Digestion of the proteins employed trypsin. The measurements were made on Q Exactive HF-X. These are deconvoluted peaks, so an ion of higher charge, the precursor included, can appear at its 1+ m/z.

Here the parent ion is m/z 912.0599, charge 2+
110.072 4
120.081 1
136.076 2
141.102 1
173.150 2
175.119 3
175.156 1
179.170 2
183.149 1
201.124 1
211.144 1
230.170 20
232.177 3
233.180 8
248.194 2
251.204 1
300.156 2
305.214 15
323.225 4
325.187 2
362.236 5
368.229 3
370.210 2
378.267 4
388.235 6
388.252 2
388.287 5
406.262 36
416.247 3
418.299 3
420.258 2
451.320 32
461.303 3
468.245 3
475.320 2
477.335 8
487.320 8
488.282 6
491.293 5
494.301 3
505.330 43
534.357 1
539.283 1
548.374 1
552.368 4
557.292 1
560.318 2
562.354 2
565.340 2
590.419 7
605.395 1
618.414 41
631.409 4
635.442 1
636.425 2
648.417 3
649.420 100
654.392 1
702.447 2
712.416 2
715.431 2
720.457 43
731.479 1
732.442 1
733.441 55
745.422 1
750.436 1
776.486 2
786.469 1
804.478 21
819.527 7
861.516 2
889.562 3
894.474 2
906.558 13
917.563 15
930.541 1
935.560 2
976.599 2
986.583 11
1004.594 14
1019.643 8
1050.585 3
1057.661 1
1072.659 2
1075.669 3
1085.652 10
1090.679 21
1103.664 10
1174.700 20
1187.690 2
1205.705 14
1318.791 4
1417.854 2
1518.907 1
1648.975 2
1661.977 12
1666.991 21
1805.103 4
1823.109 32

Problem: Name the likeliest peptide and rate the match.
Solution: [+304.2071]-TVIN[+0.9840]ALSVAPTK[+304.2071] 99%

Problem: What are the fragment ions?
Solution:
mz,ion
649.42,y3
733.44,b4
505.33,b2
720.46,y4
618.41,b3
406.26,b1
1823.11,precursor
451.32,y1
804.48,b5
1090.68,y8
1174.70,b9
305.21,intact tag
917.56,b6
1205.71,y9
1004.59,b7
906.56,y6
986.58,b7-18
1103.66,b8
1085.65,b8-18
487.32,b2-18
477.34,a2
1019.64,y7
819.53,y5
590.42,a3
631.41,y3-18
552.37,y2
1318.79,y10
378.27,a1
1075.67,a8
889.56,a6
300.16,internal-IN[+0.9840]A
776.49,a5
1072.66,y8-18
1187.69,y9-18
702.45,y4-18
976.60,a7
1417.85,y11
715.43,b4-18
534.36,y2-18
786.47,b5-18
201.12,internal-LS

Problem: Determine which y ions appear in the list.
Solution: y1, y2, y3, y4, y5, y6, y7, y8, y9, y10 and y11.